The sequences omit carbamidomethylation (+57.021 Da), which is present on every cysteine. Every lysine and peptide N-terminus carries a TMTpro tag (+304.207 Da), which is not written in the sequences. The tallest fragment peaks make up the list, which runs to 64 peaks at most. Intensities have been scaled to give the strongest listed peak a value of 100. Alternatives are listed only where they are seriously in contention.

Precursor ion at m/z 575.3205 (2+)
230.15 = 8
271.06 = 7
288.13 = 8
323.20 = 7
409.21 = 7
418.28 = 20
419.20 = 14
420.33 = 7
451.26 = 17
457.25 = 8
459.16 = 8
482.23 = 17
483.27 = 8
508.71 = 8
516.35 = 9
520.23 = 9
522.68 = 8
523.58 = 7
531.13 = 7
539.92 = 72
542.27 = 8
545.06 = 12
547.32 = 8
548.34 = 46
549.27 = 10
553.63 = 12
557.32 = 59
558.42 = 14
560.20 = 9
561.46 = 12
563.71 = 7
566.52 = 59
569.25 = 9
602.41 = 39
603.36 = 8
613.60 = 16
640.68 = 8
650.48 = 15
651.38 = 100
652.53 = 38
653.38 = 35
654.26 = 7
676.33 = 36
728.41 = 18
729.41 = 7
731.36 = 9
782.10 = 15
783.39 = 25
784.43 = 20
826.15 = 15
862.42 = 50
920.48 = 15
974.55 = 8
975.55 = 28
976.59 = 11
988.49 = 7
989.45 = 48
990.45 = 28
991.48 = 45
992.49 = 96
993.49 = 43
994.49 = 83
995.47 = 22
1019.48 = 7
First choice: NEGAWLR - almost certain
PTMs: only the fixed ones
Formula: C45[13C]7H81N13[15N]2O14
Calculated mass: 1148.6263 Da
Mass error: +0.1 ppm
Bonds covered: 5 of 6
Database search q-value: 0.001
Protein: DNA excision repair protein ERCC-6-like (ERCC6L, Q2NKX8)
Organism: Homo sapiens
Residues the ladder does not order: G3-A4
Peak assignments: 566.52 [precursor-18^2], 862.42 [b5], 548.34 [b2], 602.41 [y5], 676.33 [b4], 975.55 [b6], 976.59 [b6+i], 549.27 [b2+i], 520.23 [a2], 731.36 [y6], 457.25 [y3-17], 603.36 [y5+i], 288.13 [y2]

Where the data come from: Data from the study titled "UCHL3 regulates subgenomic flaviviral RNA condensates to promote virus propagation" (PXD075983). The sample was prepared from Homo sapiens. Conditions of this sample: strain: HEK293; material: streptavidin pulldown of cell lysate; extract: biotinylated proteins (BASU proximity labelling, streptavidin enrichment); mixed conditions: ZIKV sfRNA-BoxB or control RNA motif, Zika virus or mock infection. Enzymatic digestion was performed using trypsin. MS2 spectra: CID, acquired on Q Exactive HF. Fragment m/z values are accurate only to about 0.5.